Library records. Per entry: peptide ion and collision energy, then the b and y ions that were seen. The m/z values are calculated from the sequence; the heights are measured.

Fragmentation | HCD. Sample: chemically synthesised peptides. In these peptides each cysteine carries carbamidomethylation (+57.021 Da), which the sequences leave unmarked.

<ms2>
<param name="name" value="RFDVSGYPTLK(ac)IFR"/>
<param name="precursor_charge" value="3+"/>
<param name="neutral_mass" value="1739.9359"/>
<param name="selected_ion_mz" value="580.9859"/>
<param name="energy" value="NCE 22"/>
<masses>175.119 303.192 322.187 359.734 413.198 435.271 458.784 461.725 512.248 518.272 540.316 605.377 653.843 662.326 710.385 718.461 819.509 825.389 916.561 1023.489 1136.573</masses>
<heights>2.0 2.0 6.0 3.0 5.0 7.0 100.0 2.0 3.0 2.0 3.0 13.0 6.0 42.0 2.0 10.0 11.0 66.0 42.0 4.0 2.0</heights>
<ion>"y1" "y4^2" "y2" "y5^2" "b7^2" "y3" "y7^2" "b8^2" "b9^2" "b4" "y8^2" "y4" "b11^2" "b6" "b12^2" "y5" "y6" "b7" "y7" "b9" "b10"</ion>
</ms2>

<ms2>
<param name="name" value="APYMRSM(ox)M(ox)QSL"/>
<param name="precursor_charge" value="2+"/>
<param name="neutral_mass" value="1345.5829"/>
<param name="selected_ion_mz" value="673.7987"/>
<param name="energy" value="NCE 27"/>
<masses>132.102 169.097 219.134 332.160 347.193 463.201 494.228 500.706 564.735 589.754 608.251 619.302 638.280 706.334 728.295 853.370 884.396 1000.405 1015.437 1128.464 1178.500 1215.495</masses>
<heights>10.7 39.3 31.0 23.8 13.1 8.3 8.3 23.8 65.5 10.7 70.2 20.2 100.0 6.0 7.1 19.0 21.4 31.0 34.5 21.4 53.6 6.0</heights>
<ion>"y1" "b2" "y2" "b3" "y3" "b4" "y4" "b8^2" "b9^2" "y9^2" "b10^2" "b5" "y10^2" "b6" "y6" "b7" "y7" "b8" "y8" "b9" "y9" "b10"</ion>
</ms2>

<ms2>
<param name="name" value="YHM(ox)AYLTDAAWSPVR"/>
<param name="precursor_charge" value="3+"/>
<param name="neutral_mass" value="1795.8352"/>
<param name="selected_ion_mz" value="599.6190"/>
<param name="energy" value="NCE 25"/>
<masses>175.119 186.124 301.130 322.679 371.240 398.178 448.702 458.272 506.216 541.734 577.253 644.352 670.292 682.265 715.389 786.426 795.349 896.397 901.453 1002.500 1011.424 1082.461 1153.498</masses>
<heights>3.0 1.0 5.0 13.0 23.0 6.0 8.0 65.0 37.0 27.0 8.0 100.0 5.0 15.0 41.0 13.0 19.0 5.0 16.0 5.0 14.0 13.0 29.0</heights>
<ion>"y1" "y3^2" "b2" "y5^2" "y3" "b6^2" "b7^2" "y4" "b8^2" "b9^2" "b10^2" "y5" "b11^2" "b5" "y6" "y7" "b6" "b7" "y8" "y9" "b8" "b9" "b10"</ion>
</ms2>

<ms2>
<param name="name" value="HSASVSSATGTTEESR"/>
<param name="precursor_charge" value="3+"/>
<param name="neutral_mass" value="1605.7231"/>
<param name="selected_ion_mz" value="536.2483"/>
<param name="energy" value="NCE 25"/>
<masses>175.119 225.098 241.622 262.151 285.138 296.135 311.146 328.654 361.669 364.172 383.167 390.180 391.194 414.696 440.704 476.223 482.236 493.731 520.236 569.268 621.284 656.300 722.332 727.337 779.353 828.385 880.401 885.406 951.438 986.454</masses>
<heights>1.6 9.5 1.6 19.0 4.8 1.6 19.0 4.8 7.9 14.3 6.3 1.6 14.3 38.1 15.9 4.8 20.6 7.9 42.8 17.5 61.9 34.9 42.8 54.0 100.0 14.3 46.0 9.5 4.8 1.6</heights>
<ion>"y1" "b2" "b5^2" "y2" "b6^2" "b3" "y5^2" "b7^2" "y6^2" "b8^2" "b4" "y7^2" "y3" "b9^2" "y8^2" "y9^2" "b5" "b11^2" "y4" "b6" "y5" "b7" "y6" "b8" "y7" "b9" "y8" "b10" "y9" "b11"</ion>
</ms2>

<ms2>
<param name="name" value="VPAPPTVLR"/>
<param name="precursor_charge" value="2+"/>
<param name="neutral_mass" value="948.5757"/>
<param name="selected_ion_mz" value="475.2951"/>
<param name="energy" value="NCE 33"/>
<masses>175.119 197.128 268.166 293.190 341.716 425.761 488.319 585.372 682.425 753.462 850.515</masses>
<heights>3.0 13.0 4.0 9.0 100.0 8.0 4.0 30.0 47.0 29.0 11.0</heights>
<ion>"y1" "b2" "b3" "y5^2" "y6^2" "y8^2" "y4" "y5" "y6" "y7" "y8"</ion>
</ms2>

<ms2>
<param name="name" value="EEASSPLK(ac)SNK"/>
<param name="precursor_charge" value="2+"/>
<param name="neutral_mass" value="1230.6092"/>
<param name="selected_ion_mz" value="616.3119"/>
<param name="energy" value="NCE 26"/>
<masses>147.113 259.092 330.130 348.188 364.719 408.235 451.751 487.269 518.293 631.377 728.430 815.462 902.494 973.531 1085.511</masses>
<heights>15.0 22.0 4.0 17.0 16.0 8.0 3.0 7.0 13.0 4.0 100.0 47.0 43.0 57.0 9.0</heights>
<ion>"y1" "b2" "b3" "y3" "y6^2" "y7^2" "y8^2" "y9^2" "y4" "y5" "y6" "y7" "y8" "y9" "b10"</ion>
</ms2>

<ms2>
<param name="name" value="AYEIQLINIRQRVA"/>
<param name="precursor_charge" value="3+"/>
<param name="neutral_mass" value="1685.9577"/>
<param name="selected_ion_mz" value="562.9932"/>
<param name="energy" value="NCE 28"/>
<masses>235.108 364.150 428.759 477.234 485.301 541.843 605.873 662.415 726.936 808.468</masses>
<heights>24.0 15.0 5.0 2.0 11.0 20.0 61.0 59.0 100.0 6.0</heights>
<ion>"b2" "b3" "y7^2" "b4" "y8^2" "y9^2" "y10^2" "y11^2" "y12^2" "y13^2"</ion>
</ms2>

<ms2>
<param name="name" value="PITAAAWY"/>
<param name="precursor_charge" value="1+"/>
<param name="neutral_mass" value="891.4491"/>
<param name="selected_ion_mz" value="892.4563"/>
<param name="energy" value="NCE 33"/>
<masses>211.144 312.192 368.160 383.229 439.198 454.266 525.303 711.382</masses>
<heights>49.0 90.0 19.0 95.0 2.0 100.0 86.0 10.0</heights>
<ion>"b2" "b3" "y2" "b4" "y3" "b5" "b6" "b7"</ion>
</ms2>

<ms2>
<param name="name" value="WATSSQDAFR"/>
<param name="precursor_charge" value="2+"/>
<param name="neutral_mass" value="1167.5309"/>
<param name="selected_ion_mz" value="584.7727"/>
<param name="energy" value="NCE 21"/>
<masses>175.119 258.124 322.187 359.171 393.224 446.203 456.215 508.251 533.235 636.310 723.342 776.321 810.374 911.422 982.459</masses>
<heights>4.0 53.0 5.0 16.0 6.0 3.0 11.0 8.0 2.0 11.0 17.0 2.0 32.0 100.0 19.0</heights>
<ion>"y1" "b2" "y2" "b3" "y3" "b4" "y8^2" "y4" "b5" "y5" "y6" "b7" "y7" "y8" "y9"</ion>
</ms2>

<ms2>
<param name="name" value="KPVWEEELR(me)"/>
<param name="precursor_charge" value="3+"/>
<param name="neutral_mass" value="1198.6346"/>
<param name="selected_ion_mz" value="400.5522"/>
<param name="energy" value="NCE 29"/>
<masses>189.135 226.155 256.155 302.219 325.223 431.261 511.303 560.304 640.345 689.346 769.388</masses>
<heights>74.0 32.0 3.0 98.0 55.0 100.0 66.0 99.0 41.0 30.0 11.0</heights>
<ion>"y1" "b2" "b4^2" "y2" "b3" "y3" "b4" "y4" "b5" "y5" "b6"</ion>
</ms2>

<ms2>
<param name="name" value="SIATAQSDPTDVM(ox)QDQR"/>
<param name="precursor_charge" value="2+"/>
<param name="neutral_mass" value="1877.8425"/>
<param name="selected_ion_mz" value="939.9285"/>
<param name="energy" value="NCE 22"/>
<masses>175.119 201.123 272.160 303.178 373.208 418.204 444.245 546.263 572.304 659.336 693.298 718.310 753.828 774.363 792.367 804.352 839.870 907.394 972.463 1008.441 1087.490 1105.494 1186.559 1220.521 1307.553 1435.612 1506.649 1576.680 1607.697</masses>
<heights>7.0 6.0 8.0 11.0 10.0 7.0 12.0 6.0 19.0 8.0 30.0 10.0 8.0 36.0 14.0 33.0 44.0 6.0 4.0 4.0 5.0 100.0 12.0 35.0 54.0 34.0 13.0 6.0 5.0</heights>
<ion>"y1" "b2" "b3" "y2" "b4" "y3" "b5" "y4" "b6" "b7" "y5" "y12^2" "y13^2" "b8" "y6" "y14^2" "y15^2" "y7" "b10" "y8" "b11" "y9" "b12" "y10" "y11" "y12" "y13" "b15" "y14"</ion>
</ms2>